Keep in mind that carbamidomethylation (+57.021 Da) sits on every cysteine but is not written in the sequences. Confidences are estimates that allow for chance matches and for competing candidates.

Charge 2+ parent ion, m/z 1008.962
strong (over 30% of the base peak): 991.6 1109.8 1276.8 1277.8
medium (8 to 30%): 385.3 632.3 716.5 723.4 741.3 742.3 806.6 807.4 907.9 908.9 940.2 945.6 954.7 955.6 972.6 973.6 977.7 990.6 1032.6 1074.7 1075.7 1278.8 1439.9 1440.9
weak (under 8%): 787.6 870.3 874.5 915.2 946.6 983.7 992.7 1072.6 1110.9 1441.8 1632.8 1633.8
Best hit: GMCTQYPFSGTAAM[Oxidation]LPLR 0.90
Calculated monoisotopic mass: 2015.9267 Da
Backbone bonds with an ion: 8 of 17
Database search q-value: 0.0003
Observed mass: 2015.909 Da
Order taken from the database: G1-M2, C3-Q5, P7-F8, G10-T11, A13-L15, P16-R18
Fragment annotation: y3 = 385.3 | y6 = 716.5 | b6-H2O = 723.4 | b6 = 741.3 | b6 iso1 = 742.3 | y7 = 787.6 | y16 2+ = 915.2 | y9 = 945.6 | y9 iso1 = 946.6 | y10 = 1032.6 | b9 = 1072.6 | y12 = 1276.8 | y12 iso1 = 1277.8 | y13 = 1439.9 | y13 iso1 = 1440.9 | b15 = 1632.8 | b15 iso1 = 1633.8

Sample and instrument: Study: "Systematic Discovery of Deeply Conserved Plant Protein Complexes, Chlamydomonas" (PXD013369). organism=Chlamydomonas reinhardtii. Sample details: run type: fraction series; strain: UTEX 2337 (cell wall-less); material: whole cells; extract: nuclear extract (CelLytic PN kit); method: size exclusion fractionation (BioSep-SEC-s4000), Orbitrap Fusion; fraction: 34. Digested with trypsin. Fragment masses are of low resolution, good to about 0.5 m/z.